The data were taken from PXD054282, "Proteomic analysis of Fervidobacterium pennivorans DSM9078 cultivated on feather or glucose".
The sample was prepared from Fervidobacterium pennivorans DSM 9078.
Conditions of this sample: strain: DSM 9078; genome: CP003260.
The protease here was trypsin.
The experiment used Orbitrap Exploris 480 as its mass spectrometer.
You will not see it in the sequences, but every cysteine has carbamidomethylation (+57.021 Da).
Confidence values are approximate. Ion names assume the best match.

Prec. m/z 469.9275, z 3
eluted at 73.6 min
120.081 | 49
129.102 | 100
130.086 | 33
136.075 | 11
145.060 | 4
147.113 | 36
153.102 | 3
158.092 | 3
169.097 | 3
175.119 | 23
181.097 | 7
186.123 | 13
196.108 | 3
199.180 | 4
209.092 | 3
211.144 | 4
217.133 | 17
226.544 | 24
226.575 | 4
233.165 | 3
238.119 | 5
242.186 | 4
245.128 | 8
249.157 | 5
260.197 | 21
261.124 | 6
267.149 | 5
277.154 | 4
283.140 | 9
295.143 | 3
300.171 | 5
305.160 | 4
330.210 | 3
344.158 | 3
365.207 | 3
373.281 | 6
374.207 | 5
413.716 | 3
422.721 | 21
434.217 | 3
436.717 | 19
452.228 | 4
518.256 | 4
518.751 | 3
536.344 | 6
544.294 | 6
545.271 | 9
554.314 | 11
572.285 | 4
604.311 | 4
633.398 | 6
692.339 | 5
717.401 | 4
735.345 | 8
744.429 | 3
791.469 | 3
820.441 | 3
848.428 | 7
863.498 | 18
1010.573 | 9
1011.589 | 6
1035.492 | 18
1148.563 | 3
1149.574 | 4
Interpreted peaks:
- y1, 147.113
- y2, 260.197
- y3, 373.281
- y4, 536.344
- y5, 633.398
- y7, 863.498
- y8, 1010.573
- y9++, 554.314
- b5, 545.271
- b6, 692.339
- b8++, 436.717
- b9, 1035.492
- y1-H2O, 129.102
- y1-NH3, 130.086
- y2-H2O, 242.186
- b3-H2O, 283.140
- a2, 145.060
- internal T[-18.0106]P-CO, 153.102
- internal T[-18.0106]P, 181.097
- internal GK, 186.123
- internal PF-CO, 217.133
- internal PF, 245.128
- internal YI-CO, 249.157
- internal PY, 261.124
- internal FF-CO, 267.149
- internal YI, 277.154
- internal FF, 295.143
- internal T[-18.0106]PY, 344.158
- internal PYI, 374.207
- internal PFFT[-18.0106]P, 572.285
- internal PFFT[-18.0106]PY, 735.345
- Imm-F, 120.081
- Imm-Y, 136.075
Plausible peptides: {"DGKPFFT[-18.0106]PYIIK": "90%"}
Modifications: dehydration on T7
Elemental formula: C71H102N14O16
Calculated monoisotopic mass: 1406.7598 Da
Intensity explained: 72%
Bond coverage: 9 of 11
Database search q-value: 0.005
Residues the ladder does not order: D1-K3